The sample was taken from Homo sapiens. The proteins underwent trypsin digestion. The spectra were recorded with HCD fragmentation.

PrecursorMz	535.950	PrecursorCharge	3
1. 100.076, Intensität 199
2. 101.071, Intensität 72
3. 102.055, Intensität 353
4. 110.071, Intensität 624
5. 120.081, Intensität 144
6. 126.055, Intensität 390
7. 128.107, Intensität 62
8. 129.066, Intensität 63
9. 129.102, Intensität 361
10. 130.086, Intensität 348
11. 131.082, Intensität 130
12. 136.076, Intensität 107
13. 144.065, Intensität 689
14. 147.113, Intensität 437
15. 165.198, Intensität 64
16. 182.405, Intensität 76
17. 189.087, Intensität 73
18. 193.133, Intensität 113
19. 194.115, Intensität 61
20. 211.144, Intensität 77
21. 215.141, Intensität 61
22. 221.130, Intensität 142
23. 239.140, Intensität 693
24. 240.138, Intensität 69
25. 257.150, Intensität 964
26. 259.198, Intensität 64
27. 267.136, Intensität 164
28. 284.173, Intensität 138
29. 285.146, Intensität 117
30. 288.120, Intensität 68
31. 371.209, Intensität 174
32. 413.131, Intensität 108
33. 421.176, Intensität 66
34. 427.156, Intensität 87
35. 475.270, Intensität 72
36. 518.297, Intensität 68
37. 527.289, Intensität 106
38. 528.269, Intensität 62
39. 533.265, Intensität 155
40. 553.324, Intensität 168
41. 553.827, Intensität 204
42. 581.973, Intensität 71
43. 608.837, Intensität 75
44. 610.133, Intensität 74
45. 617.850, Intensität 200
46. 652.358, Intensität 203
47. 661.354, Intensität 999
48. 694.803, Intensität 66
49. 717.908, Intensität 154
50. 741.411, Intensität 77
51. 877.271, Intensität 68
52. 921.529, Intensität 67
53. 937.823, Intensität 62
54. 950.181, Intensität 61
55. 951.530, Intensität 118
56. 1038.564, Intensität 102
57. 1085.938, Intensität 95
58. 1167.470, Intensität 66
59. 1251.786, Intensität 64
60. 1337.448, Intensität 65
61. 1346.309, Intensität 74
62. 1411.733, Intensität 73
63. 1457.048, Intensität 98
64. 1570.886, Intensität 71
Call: [+42.0106]-ELSEALTRHGVSHK (0.99)
Molecular formula: C68H112N22O23; Monoisotopic mass: 1604.8271 Da; Taxon: Homo sapiens
What each peak is: 102.055 -> Imm-E; 110.071 -> Imm-H; 129.102 -> y1-H2O; 130.086 -> y1-NH3; 144.065 -> a1; 147.113 -> y1; 215.141 -> int LT; 257.150 -> a2; 267.136 -> b2-H2O; 284.173 -> y2; 285.146 -> b2; 288.120 -> int SEA; 371.209 -> y3; 527.289 -> y5; 553.324 -> y10²⁺; 553.827 -> y10²⁺+i; 608.837 -> y11-H2O²⁺; 652.358 -> y12-H2O²⁺; 661.354 -> y12²⁺; 717.908 -> y13²⁺